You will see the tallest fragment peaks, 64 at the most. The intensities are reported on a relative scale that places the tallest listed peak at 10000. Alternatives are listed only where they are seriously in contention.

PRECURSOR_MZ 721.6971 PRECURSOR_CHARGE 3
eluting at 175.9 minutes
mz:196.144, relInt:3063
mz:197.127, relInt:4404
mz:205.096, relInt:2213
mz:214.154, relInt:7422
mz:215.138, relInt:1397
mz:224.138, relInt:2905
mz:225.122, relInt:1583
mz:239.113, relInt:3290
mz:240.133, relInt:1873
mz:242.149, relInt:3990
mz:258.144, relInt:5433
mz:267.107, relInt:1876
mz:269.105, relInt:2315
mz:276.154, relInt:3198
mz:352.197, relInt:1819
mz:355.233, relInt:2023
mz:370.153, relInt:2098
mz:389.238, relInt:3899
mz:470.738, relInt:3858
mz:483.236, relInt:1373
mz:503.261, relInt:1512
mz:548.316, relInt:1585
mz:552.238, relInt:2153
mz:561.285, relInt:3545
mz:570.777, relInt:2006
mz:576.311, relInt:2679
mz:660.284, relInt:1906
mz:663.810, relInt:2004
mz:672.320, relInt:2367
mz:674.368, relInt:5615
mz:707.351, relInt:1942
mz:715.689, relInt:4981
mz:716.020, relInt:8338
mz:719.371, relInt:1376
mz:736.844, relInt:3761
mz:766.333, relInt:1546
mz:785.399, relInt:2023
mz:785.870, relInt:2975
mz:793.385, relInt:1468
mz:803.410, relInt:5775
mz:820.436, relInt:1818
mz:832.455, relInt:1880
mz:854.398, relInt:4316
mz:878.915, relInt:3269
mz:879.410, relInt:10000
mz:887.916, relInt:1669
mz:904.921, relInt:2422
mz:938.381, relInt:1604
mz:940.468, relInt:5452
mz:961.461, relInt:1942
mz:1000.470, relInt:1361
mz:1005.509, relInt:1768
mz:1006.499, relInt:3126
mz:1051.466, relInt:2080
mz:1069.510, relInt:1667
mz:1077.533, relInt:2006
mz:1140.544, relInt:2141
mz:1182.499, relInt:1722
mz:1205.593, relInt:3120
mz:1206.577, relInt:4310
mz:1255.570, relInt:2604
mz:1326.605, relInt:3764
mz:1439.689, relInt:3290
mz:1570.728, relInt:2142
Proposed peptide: QLLTHMLADAEHELGDIEK (secure, 99%)
Modified residues: none
Formula: C93H151N25O32S
Precursor mass error: +0.8 ppm
Matched intensity: 88%
Bonds covered: 15 of 18
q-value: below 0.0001
Precursor neutral mass: 2162.069 Da
Order taken from the database: Q1-L2, G15-D16, E18-K19
Assignments:
y2+ +EK 276.154
y3+ +I 389.238
y5+ +GD 561.285
y6+ +L 674.368
y7+ +E 803.410
y8+ +H 940.468
y8++ 470.738
y9+ +E 1069.510
y10+ +A 1140.544
y10++ 570.777
y11+ +D 1255.570
y12+ +A 1326.605
y12++ 663.810
y13+ +L 1439.689
y14+ +M 1570.728
y14++ 785.870
y15++ +H 854.398
y16++ +T 904.921
y17++ +L 961.461
b2+ +QL 242.149
b3+ +L 355.233
b16++ 887.916
y2-H2O+ 258.144
y7-H2O+ 785.399
b2-H2O+ 224.138
b2-NH3+ 225.122
b5-NH3+ 576.311
b6-NH3+ 707.351
b7-NH3+ 820.436
b9-H2O+ 1005.509
b9-NH3+ 1006.499
b9-H2O++ 503.261
b10-NH3+ 1077.533
b11-H2O+ 1205.593
b11-NH3+ 1206.577
b12-NH3++ 672.320
b13-NH3++ 736.844
b14-NH3++ 793.385
b16-H2O++ 878.915
b16-NH3++ 879.410
b18-NH3++ 1000.470
a2+ 214.154
prec-H2O+++ 715.689
prec-NH3+++ 716.020
int. LT-H2O 197.127
int. LT 215.138
int. TH 239.113
int. EH 267.107
int. HM 269.105
int. LTH 352.197
int. THM 370.153
int. LTHM 483.236

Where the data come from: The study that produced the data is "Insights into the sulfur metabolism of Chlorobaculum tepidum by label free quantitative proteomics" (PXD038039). The sample comes from Chlorobaculum tepidum TLS. Sample conditions: material: whole cell lysate; time: 20 hours post incubation. Proteolysis was carried out with trypsin. Fragment ions were generated by HCD.